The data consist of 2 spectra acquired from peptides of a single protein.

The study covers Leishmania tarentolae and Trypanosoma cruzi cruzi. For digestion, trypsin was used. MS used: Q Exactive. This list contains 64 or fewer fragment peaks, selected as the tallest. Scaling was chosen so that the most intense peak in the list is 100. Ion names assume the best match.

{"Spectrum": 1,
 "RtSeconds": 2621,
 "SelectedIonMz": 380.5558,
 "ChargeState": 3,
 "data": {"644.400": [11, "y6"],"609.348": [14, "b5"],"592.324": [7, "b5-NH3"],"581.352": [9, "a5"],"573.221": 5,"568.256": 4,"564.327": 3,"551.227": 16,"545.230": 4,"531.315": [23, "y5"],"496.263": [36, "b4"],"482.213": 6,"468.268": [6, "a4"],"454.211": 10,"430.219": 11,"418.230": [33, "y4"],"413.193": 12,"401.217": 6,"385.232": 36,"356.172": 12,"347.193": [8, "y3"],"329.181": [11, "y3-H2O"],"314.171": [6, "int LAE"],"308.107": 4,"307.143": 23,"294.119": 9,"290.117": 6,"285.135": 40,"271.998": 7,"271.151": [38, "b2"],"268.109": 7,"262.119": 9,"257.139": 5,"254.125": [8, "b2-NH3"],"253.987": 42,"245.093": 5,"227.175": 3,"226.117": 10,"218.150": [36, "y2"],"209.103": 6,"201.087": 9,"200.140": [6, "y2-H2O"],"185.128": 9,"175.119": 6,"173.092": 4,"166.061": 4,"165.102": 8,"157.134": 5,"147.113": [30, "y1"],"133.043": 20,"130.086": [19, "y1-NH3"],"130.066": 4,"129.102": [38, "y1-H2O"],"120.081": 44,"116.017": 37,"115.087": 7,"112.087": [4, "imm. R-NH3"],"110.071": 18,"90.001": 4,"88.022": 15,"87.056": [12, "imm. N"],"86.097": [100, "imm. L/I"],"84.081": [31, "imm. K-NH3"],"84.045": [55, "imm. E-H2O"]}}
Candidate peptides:
* RNPQLLAEAK 0.99
Further peaks fit a co-eluting peptide: FHAGC[Carbamidomethyl]NFC[Carbamidomethyl]K (3+, m/z 380.83): b2 285.14, y2 307.14, b3 356.17, b4 413.19, y3 454.21, y4 568.26, b5 573.22

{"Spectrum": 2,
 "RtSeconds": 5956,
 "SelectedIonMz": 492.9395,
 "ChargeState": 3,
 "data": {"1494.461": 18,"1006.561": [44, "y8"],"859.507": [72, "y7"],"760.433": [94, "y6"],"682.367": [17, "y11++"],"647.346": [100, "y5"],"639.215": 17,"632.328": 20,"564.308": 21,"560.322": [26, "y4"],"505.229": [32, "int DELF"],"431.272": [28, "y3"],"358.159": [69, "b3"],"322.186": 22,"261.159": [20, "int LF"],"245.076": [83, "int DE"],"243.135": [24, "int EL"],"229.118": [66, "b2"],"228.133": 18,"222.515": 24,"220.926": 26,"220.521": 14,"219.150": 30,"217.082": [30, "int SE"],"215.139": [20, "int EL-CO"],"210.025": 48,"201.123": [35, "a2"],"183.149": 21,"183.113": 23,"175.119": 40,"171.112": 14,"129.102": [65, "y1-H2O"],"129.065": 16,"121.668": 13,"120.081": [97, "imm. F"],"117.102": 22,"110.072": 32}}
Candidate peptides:
* IDELFVLSEQRK 0.99

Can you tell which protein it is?
Uncharacterized protein (LtaPh_0305800, A0A640K7D3, Leishmania tarentolae).

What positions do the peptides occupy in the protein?
RNPQLLAEAK (202-211), IDELFVLSEQRK (323-334).

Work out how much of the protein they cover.
22/388 residues (6%).